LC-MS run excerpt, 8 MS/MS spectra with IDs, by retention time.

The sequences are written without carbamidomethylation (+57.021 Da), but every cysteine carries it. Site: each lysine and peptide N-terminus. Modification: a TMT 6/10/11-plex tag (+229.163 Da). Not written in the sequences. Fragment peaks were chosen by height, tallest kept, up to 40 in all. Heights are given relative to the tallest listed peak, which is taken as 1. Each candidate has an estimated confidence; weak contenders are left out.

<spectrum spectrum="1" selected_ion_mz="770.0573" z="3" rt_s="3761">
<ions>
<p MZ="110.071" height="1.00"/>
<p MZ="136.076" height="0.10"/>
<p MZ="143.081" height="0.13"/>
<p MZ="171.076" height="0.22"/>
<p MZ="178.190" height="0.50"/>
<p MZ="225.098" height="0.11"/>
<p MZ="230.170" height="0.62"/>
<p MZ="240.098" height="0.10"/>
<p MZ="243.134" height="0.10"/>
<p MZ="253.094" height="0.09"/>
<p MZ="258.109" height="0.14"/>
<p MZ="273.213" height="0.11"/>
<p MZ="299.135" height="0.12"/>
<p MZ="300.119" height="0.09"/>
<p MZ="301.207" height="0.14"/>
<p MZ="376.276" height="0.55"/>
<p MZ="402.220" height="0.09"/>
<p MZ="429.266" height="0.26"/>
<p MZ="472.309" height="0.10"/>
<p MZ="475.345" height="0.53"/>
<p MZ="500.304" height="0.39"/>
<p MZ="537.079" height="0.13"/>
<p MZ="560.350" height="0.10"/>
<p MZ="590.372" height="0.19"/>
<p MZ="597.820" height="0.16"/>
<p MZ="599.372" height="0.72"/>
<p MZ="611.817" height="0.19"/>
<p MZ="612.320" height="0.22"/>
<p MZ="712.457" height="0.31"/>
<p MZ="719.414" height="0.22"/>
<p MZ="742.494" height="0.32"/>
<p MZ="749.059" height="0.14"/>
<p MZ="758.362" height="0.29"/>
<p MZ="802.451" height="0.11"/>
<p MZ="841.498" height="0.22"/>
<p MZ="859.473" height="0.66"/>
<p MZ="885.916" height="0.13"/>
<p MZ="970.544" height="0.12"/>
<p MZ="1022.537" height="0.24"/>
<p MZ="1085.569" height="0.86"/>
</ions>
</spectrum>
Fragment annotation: 376.28 y1 +K, 475.35 y2 +V, 590.37 y3 +D, 719.41 y4 +E, 301.21 b1 +A, 429.27 b2 +Q, 500.30 b3 +A, 599.37 b4 +V, 712.46 b5 +L, 841.50 b6 +E, 970.54 b7 +E, 1085.57 b8 +D, 611.82 b9++ +H, 802.45 y5-CH4SO, 859.47 y6-CH4SO, 1022.54 y7-CH4SO, 273.21 a1, 472.31 a3, 225.10 internal-DH-CO, 243.13 internal-LE, 253.09 internal-DH, 110.07 imm. H, 136.08 imm. Y, 230.17 cleaved tag, 612.32 b9++ iso1
Possible identities:
1. AQAVLEEDHYGM(+15.99)EDVK (confidence 99%)

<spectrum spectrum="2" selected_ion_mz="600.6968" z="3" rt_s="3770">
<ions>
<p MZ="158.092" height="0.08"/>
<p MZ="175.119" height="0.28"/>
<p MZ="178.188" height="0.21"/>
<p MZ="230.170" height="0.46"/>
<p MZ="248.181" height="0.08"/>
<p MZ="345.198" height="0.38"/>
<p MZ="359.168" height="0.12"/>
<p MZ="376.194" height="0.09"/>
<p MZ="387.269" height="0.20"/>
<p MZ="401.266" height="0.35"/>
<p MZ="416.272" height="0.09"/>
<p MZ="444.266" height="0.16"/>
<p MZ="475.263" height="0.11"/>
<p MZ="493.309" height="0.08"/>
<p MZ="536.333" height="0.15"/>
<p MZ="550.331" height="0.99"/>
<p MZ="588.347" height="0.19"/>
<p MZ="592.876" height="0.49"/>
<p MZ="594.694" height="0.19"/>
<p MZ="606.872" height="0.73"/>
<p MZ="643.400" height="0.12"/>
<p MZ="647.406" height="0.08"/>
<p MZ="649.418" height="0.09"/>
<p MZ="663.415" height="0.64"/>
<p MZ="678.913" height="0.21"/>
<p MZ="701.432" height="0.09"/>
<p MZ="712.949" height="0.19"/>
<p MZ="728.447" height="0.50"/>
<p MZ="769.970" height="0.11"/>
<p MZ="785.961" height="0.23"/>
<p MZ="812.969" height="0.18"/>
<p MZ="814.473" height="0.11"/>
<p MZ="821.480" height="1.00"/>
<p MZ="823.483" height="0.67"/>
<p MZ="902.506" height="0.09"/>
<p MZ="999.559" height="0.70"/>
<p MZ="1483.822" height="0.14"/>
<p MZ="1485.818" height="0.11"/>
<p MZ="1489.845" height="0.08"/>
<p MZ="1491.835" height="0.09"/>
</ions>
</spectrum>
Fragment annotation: 175.12 y1 +R, 376.19 y3 +NS, 475.26 y4 +V, 588.35 y5 +L, 701.43 y6 +I, 902.51 y8 +SN, 999.56 y9 +P, 678.91 y10++ +K, 728.45 y11++ +V, 345.20 b1 +D, 444.27 b2 +V, 401.27 b3++ +K, 493.31 b5++ +PS, 550.33 b6++ +N, 606.87 b7++ +I, 663.42 b8++ +L, 712.95 b9++ +V, 769.97 b10++ +N, 158.09 y1-NH3, 359.17 y3-NH3, 416.27 a2, 594.69 p-H2O+++, 230.17 cleaved tag
Possible identities:
1. DVKPSNILVNSR (confidence 99%)

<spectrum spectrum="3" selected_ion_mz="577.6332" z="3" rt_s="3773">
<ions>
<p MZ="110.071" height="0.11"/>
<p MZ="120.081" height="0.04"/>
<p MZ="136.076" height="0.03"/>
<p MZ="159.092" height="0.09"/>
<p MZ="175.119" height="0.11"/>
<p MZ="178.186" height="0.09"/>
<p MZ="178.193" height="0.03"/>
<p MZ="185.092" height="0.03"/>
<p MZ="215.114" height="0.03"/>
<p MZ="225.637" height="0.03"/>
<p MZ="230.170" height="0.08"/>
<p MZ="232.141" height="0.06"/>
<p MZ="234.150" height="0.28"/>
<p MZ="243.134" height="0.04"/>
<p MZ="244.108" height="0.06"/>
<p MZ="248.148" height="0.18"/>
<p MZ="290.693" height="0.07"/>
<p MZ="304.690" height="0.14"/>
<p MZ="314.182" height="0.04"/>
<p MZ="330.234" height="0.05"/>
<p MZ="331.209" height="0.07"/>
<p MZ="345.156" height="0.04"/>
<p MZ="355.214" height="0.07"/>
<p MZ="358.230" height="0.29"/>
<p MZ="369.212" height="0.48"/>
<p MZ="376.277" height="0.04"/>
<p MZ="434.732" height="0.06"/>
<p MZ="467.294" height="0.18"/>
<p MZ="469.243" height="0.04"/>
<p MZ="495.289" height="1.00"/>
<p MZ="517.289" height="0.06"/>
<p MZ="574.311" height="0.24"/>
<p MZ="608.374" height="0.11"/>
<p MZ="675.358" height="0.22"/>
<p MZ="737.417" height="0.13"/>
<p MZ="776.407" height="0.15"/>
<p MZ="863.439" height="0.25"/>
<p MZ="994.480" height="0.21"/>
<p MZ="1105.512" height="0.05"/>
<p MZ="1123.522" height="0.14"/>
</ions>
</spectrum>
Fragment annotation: 175.12 y1 +R, 232.14 y2 +G, 331.21 y3 +V, 517.29 y4 +W, 574.31 y5 +G, 675.36 y6 +T, 776.41 y7 +T, 863.44 y8 +S, 994.48 y9 +M, 1123.52 y10 +E, 358.23 b1 +Q, 495.29 b2 +H, 248.15 b2++, 608.37 b3 +I, 304.69 b3++, 737.42 b4 +E, 369.21 b4++, 434.73 b5++ +M, 215.11 y2-NH3, 314.18 y3-NH3, 1105.51 y10-H2O, 469.24 b6-H2O++, 330.23 a1, 467.29 a2, 243.13 internal-IE, 244.11 internal-GW, 345.16 internal-TGW, 110.07 imm. H, 159.09 imm. W, 230.17 cleaved tag
Possible identities:
1. QHIEMSTTGWVGR (confidence 99%)

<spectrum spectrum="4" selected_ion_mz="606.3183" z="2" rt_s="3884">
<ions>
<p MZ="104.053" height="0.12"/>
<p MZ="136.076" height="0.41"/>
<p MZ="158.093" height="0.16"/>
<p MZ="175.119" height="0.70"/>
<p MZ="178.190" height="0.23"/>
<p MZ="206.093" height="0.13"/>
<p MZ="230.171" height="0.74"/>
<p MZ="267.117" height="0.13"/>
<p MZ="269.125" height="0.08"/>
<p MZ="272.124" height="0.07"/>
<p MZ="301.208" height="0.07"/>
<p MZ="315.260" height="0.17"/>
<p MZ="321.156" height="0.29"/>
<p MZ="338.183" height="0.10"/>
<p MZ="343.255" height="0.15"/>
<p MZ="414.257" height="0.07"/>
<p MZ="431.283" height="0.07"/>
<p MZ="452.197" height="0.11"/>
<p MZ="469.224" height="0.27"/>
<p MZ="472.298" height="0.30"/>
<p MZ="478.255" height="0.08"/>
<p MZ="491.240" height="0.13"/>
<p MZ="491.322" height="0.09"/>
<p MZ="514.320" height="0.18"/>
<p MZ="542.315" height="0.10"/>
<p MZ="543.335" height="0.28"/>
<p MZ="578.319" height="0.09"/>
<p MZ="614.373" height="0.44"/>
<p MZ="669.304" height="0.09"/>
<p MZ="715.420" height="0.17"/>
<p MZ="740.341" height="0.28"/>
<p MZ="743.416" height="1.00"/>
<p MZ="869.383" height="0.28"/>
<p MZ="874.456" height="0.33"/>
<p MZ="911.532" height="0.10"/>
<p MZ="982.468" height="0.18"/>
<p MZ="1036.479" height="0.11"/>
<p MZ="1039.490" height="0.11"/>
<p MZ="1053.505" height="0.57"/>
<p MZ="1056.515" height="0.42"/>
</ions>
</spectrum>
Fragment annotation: 175.12 y1 +R, 338.18 y2 +Y, 469.22 y3 +M, 669.30 y5 +AE, 740.34 y6 +A, 869.38 y7 +E, 343.26 b1 +L, 472.30 b2 +E, 543.34 b3 +A, 614.37 b4 +A, 743.42 b5 +E, 874.46 b6 +M, 158.09 y1-NH3, 321.16 y2-NH3, 452.20 y3-NH3, 315.26 a1, 715.42 a5, 272.12 internal-EAA, 104.05 imm. M, 136.08 imm. Y, 230.17 cleaved tag
Possible identities:
1. LEAAEMYR (confidence 99%)

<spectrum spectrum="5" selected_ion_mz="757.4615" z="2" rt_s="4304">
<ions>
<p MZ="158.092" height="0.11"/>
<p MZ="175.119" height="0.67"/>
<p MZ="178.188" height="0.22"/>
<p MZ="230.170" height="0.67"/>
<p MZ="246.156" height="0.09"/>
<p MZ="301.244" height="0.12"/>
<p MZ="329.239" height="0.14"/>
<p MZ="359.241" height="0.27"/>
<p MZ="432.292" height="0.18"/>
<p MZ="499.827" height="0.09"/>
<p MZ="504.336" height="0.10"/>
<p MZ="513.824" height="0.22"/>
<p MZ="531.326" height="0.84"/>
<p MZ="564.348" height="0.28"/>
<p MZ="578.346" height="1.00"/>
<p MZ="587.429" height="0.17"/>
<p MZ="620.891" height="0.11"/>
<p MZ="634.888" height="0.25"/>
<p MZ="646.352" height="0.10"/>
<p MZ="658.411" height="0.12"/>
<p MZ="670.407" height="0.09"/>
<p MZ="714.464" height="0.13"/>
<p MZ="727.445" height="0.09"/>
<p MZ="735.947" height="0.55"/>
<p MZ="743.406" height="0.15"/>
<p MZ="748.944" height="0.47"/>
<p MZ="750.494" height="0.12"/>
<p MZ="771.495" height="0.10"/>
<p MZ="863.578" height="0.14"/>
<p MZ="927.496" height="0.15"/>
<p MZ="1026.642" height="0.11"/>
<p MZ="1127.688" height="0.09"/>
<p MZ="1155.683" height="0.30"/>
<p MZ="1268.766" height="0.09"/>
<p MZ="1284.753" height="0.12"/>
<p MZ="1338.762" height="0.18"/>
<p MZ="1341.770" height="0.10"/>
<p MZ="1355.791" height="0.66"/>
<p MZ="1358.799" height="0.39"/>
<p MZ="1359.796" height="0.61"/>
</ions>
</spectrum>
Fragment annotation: 175.12 y1 +R, 246.16 y2 +A, 359.24 y3 +I, 927.50 y7, 587.43 b1 +K, 750.49 b2 +Y, 863.58 b3 +L, 1026.64 b4 +Y, 513.82 b4++, 1155.68 b5 +E, 578.35 b5++, 1268.77 b6 +I, 634.89 b6++, 670.41 b7++ +A, 158.09 y1-NH3, 1127.69 a5, 748.94 p-NH3++, 230.17 cleaved tag
Possible identities:
1. KYLYEIAR (confidence 99%)

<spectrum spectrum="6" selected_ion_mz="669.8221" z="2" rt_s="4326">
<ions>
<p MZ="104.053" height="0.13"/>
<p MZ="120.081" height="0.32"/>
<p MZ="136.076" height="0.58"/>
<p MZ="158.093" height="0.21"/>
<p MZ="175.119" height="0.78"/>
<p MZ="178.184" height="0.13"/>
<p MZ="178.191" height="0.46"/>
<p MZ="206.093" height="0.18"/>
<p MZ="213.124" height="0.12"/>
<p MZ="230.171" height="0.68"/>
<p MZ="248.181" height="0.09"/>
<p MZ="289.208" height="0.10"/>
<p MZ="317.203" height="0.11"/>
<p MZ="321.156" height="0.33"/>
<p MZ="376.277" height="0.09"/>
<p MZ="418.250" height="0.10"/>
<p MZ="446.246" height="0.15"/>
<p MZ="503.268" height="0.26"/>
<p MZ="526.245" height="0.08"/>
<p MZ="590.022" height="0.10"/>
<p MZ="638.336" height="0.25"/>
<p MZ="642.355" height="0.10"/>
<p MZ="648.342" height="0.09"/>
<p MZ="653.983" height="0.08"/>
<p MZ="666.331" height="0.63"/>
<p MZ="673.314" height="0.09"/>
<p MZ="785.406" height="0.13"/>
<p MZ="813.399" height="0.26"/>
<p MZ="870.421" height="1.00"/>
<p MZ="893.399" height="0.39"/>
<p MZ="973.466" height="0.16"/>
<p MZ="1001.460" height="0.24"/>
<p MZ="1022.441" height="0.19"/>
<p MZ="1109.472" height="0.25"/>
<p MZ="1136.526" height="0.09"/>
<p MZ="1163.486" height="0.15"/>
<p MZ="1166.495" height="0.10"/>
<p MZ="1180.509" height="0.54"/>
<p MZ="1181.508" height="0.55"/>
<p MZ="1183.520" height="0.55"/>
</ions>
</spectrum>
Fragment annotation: 175.12 y1 +R, 526.25 y4 +GMY, 673.31 y5 +F, 893.40 y7 +GY, 1022.44 y8 +E, 317.20 b1 +S, 446.25 b2 +E, 503.27 b3 +G, 666.33 b4 +Y, 813.40 b5 +F, 870.42 b6 +G, 1001.46 b7 +M, 158.09 y1-NH3, 321.16 y2-NH3, 289.21 a1, 418.25 a2, 638.34 a4, 785.41 a5, 973.47 a7, 104.05 imm. M, 120.08 imm. F, 136.08 imm. Y, 230.17 cleaved tag
Possible identities:
1. SEGYFGMYR (confidence 99%)

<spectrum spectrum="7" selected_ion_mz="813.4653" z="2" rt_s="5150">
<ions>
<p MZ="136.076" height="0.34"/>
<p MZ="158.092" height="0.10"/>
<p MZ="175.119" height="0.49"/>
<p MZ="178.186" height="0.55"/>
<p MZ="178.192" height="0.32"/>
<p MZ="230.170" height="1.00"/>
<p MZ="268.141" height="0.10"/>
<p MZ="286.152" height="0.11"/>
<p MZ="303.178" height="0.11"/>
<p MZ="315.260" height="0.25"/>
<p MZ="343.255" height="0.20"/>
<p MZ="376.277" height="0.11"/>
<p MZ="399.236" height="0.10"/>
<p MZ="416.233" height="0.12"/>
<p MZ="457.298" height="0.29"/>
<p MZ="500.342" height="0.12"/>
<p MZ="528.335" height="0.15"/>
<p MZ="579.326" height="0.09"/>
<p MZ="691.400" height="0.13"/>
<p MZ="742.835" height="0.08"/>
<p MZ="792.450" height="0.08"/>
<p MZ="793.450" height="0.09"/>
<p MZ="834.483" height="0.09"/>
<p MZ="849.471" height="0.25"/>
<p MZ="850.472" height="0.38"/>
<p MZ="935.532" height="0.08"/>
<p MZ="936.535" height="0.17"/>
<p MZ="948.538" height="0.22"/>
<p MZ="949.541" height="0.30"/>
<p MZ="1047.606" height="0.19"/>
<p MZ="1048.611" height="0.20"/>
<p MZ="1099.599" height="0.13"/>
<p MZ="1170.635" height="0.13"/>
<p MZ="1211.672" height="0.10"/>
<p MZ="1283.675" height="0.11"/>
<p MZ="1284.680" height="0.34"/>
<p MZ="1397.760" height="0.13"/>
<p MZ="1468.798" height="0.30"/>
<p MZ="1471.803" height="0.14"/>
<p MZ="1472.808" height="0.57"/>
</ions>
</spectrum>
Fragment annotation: 175.12 y1 +R, 303.18 y2 +Q, 579.33 y4 +YL, 834.48 y7 +GVV, 935.53 y8 +T, 1283.68 y11 +NAY, 343.26 b1 +L, 457.30 b2 +N, 528.34 b3 +A, 691.40 b4 +Y, 792.45 b5 +T, 849.47 b6 +G, 948.54 b7 +V, 1047.61 b8 +V, 158.09 y1-NH3, 286.15 y2-NH3, 399.24 y3-NH3, 315.26 a1, 500.34 a3, 136.08 imm. Y, 230.17 cleaved tag, 1048.61 b8 iso1
Possible identities:
1. LNAYTGVVYLQR (confidence 99%)

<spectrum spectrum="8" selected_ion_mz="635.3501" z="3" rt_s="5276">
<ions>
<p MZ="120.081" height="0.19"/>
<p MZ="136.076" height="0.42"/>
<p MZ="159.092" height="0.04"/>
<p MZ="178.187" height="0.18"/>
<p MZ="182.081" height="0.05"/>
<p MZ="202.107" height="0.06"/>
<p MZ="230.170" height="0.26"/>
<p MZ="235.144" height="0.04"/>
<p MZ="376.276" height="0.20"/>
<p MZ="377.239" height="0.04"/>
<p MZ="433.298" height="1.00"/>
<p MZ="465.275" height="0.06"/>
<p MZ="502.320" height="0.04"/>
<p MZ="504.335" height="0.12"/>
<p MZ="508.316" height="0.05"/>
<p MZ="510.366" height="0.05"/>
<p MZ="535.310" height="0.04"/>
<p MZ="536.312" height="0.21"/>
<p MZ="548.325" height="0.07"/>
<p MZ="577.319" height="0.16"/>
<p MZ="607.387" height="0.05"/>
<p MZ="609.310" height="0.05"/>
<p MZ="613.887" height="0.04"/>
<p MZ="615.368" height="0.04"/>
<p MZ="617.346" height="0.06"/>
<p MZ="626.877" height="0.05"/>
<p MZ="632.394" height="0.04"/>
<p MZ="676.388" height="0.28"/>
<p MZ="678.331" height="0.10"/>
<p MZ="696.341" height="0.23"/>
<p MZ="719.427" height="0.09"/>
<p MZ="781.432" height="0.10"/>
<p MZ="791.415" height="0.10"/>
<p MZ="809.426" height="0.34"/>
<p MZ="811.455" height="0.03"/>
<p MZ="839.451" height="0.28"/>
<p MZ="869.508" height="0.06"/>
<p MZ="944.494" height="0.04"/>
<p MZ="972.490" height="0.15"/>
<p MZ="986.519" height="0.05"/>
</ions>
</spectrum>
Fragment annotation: 376.28 y1 +K, 504.34 y2 +Q, 632.39 y3 +Q, 719.43 y4 +S, 377.24 b1 +F, 577.32 b3 +AE, 676.39 b4 +V, 839.45 b5 +Y, 986.52 b6 +F, 615.37 y3-NH3, 811.46 a5, 120.08 imm. F, 136.08 imm. Y, 230.17 cleaved tag
Possible identities:
1. FAEVYFAQSQQK (confidence 99%)

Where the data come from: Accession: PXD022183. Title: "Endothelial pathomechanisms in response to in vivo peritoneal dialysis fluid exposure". The sample is from Homo sapiens. Peptides were produced with trypsin as the protease. Acquired on Q Exactive with HCD.